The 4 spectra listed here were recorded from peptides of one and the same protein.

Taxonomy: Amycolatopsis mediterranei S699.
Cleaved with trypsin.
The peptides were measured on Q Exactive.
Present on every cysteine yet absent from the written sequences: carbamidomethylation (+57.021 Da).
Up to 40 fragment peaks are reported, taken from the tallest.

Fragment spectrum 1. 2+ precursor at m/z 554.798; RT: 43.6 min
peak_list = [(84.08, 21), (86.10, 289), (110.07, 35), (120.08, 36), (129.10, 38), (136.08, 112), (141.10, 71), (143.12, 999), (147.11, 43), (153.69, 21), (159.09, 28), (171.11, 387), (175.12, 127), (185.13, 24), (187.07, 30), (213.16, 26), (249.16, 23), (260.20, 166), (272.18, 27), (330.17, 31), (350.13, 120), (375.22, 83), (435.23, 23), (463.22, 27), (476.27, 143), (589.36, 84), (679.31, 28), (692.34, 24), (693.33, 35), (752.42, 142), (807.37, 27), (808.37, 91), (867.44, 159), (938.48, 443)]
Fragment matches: 147.11: y1, 260.20: y2, 375.22: y3, 476.27: y4, 589.36: y5, 752.42: y6, 867.44: y7, 938.48: y8, 171.11: b2, 129.10: y1-H2O, 143.12: a2, 187.07: int(AD), 330.17: int(LTD), 350.13: int(ADY), 463.22: int(ADYL), 84.08: imm(K-NH3), 86.10: imm(L/I), 136.08: imm(Y)
Proposed peptide: AVADYLTDLK
Match probability: 0.99

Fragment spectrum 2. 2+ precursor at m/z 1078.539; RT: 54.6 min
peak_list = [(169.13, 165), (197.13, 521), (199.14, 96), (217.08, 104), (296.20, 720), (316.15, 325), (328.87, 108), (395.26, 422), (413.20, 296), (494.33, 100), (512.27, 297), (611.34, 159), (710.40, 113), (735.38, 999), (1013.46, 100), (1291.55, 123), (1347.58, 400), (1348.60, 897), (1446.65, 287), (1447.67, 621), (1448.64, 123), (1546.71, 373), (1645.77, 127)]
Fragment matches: 735.38: y6, 1013.46: y8, 1347.58: y11, 1446.65: y12, 217.08: b2, 316.15: b3, 413.20: b4, 512.27: b5, 611.34: b6, 710.40: b7, 169.13: int(VP-CO), 197.13: int(VP), 199.14: int(VV), 296.20: int(VPV), 395.26: int(VPVV), 494.33: int(PVVVV)
Proposed peptide: TDVPVVVVGNYYDPATQYR
Match probability: 0.99

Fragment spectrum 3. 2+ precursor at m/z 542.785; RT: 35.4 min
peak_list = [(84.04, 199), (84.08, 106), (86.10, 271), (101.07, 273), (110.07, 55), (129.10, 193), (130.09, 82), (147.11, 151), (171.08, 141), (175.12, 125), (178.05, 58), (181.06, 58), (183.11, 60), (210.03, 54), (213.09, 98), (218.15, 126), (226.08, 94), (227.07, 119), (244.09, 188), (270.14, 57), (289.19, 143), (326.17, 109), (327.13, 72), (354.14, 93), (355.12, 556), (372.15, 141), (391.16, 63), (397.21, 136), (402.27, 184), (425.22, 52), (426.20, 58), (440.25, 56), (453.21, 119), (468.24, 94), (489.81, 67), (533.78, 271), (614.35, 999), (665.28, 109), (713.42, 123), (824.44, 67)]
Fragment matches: 147.11: y1, 218.15: y2, 289.19: y3, 402.27: y4, 614.35: y6, 713.42: y7, 244.09: b2, 372.15: b3, 129.10: y1-H2O, 130.09: y1-NH3, 824.44: y8-NH3, 226.08: b2-H2O, 227.07: b2-NH3, 354.14: b3-H2O, 355.12: b3-NH3, 453.21: b4-H2O, 665.28: b6-H2O, 101.07: a1, 533.78: parent-H2O++, 213.09: int(PD), 326.17: int(PDI), 397.21: int(PDIA), 468.24: int(PDIAA), 84.04: imm(Q-NH3), 84.08: imm(K-NH3), 86.10: imm(L/I)
Proposed peptide: QDQVPDIAAK
Match probability: 0.99

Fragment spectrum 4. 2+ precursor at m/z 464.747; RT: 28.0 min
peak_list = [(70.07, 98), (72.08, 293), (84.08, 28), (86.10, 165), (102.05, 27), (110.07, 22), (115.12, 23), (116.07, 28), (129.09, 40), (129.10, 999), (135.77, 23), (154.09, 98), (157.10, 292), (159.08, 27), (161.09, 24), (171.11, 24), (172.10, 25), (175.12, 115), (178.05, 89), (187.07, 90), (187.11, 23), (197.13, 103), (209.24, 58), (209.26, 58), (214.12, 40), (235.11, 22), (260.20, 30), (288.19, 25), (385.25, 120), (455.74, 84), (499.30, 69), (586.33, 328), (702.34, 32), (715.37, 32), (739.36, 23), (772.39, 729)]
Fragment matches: 175.12: y1, 385.25: y3, 499.30: y4, 586.33: y5, 715.37: y6, 772.39: y7, 157.10: b2, 214.12: b3, 129.10: a2, 455.74: parent-H2O++, 159.08: int(GE-CO), 187.07: int(GE), 70.07: imm(P), 72.08: imm(V), 86.10: imm(L/I), 102.05: imm(E)
Proposed peptide: GVGESNPLR
Match probability: 0.99

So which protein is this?
Peptidase/hydrolase (RAM_25245, A0A9R0NZG3).

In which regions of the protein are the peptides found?
GVGESNPLR (140-148), QDQVPDIAAK (407-416), TDVPVVVVGNYYDPATQYR (455-473), AVADYLTDLK (507-516).

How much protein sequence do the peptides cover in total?
48 of 534 residues covered (9%).